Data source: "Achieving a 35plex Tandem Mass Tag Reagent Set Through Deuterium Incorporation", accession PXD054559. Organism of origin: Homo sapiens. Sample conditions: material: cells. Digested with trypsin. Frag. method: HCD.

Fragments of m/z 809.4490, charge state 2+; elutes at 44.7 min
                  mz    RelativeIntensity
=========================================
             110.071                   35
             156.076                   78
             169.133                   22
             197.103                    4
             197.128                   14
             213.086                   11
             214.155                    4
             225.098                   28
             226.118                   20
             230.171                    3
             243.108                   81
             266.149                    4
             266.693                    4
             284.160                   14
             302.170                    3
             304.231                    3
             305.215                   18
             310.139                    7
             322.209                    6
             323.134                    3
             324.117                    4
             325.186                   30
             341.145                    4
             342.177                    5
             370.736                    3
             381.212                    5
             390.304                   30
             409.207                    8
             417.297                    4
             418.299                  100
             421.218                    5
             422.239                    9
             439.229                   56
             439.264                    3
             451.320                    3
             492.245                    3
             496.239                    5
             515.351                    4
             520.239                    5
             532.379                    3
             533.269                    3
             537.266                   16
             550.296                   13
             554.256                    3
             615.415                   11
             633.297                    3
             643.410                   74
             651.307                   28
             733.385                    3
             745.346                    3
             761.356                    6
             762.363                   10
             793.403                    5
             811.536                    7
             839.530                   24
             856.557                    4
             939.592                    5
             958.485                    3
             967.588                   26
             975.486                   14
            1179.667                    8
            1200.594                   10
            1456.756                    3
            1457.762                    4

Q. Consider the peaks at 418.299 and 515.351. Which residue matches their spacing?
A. For a gap of 97.052, the match is proline (P), with residue mass 97.053.

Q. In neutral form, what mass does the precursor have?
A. It is 1616.883 Da, since (m/z − 1.00728) × 2 gives that value.

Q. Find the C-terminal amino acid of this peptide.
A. Histidine (H)

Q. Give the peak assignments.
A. 156.076 [y1] | 243.108 [y2] | 342.177 [y3] | 439.229 [y4] | 554.256 [y5] | 651.307 [y6] | 975.486 [y9] | 1200.594 [y11] | 418.299 [b1] | 515.351 [b2] | 643.410 [b3] | 839.530 [b5] | 967.588 [b6] | 1179.667 [b8] | 225.098 [y2-H2O] | 421.218 [y4-H2O] | 633.297 [y6-H2O] | 761.356 [y7-H2O] | 390.304 [a1] | 615.415 [a3] | 811.536 [a5] | 939.592 [a6] | 169.133 [PV-CO internal] | 197.128 [PV internal] | 213.086 [PD internal] | 226.118 [PQ internal] | 266.149 [PVS-H2O internal] | 284.160 [PVS internal] | 310.139 [PDP internal] | 325.186 [QPV internal] | 341.145 [QPD internal] | 409.207 [PDPV internal] | 422.239 [PQPV internal] | 496.239 [PDPVS internal] | 537.266 [PVQPD internal] | 550.296 [PQPVQ internal] | 110.071 [imm. H] | 305.215 [cleaved tag]

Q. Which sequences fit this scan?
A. [TMTpro]-LPQPVQPDPVSH (high, 99%)

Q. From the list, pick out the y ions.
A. y1, y2, y3, y4, y5, y6, y9 and y11.

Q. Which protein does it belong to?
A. Integrin beta-1 (ITGB1, P05556), residues 679 to 690.

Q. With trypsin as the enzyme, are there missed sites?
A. None present.

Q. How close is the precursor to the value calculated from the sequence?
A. Theory gives m/z 809.4496; the error is then -0.8 ppm.